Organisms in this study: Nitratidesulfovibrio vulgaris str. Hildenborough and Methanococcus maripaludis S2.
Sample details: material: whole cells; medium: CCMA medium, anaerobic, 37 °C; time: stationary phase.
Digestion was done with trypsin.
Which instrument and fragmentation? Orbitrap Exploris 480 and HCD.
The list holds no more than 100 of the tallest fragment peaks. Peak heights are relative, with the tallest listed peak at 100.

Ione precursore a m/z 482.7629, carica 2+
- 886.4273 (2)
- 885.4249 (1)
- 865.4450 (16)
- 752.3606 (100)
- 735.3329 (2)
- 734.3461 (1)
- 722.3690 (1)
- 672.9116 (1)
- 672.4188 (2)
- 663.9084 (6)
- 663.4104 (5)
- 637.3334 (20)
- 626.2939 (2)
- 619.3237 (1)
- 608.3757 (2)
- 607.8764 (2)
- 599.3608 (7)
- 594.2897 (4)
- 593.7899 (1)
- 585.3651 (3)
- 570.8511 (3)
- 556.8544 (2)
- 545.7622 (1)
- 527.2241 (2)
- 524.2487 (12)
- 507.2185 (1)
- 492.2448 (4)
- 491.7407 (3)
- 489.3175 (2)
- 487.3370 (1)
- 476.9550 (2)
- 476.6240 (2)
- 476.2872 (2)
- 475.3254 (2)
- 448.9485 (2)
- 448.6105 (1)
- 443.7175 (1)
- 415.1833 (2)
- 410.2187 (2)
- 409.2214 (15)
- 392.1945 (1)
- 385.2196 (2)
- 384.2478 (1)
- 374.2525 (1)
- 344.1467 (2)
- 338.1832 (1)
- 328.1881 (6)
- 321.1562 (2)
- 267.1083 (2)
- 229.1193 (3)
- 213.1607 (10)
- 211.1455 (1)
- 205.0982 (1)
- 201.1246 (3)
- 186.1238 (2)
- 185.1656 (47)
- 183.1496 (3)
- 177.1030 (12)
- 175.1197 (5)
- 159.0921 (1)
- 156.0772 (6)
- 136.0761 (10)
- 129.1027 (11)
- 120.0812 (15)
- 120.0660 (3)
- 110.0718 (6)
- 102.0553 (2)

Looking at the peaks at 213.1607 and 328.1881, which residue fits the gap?
The residue mass of aspartate (D) is 115.0269, which matches the gap of 115.0274.

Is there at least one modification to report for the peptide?
No, there is none to report.

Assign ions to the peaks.
y1 +R (175.12); y2 +Y (338.18); y3 +A (409.22); y4 +D (524.25); y5 +L (637.33); y6 +D (752.36); y7 +I (865.45); b2 +VI (213.16); b3 +D (328.19); y2-NH3 (321.16); y3-NH3 (392.19); y4-NH3 (507.22); y5-H2O (619.32); y6-H2O (734.35); y6-NH3 (735.33); a2 (185.17); int ID-CO (201.12); int ID (229.12); int DLD (344.15); int DLDA (415.18); immonium Y (136.08)

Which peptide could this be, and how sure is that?
  VIDLDAYR (prob. 99%)

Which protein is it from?
NADP-dependent malic enzyme-related protein (DVU_0414, Q72F04, Nitratidesulfovibrio vulgaris), residues 407 to 414.

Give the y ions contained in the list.
y1, y2, y3, y4, y5, y6 and y7.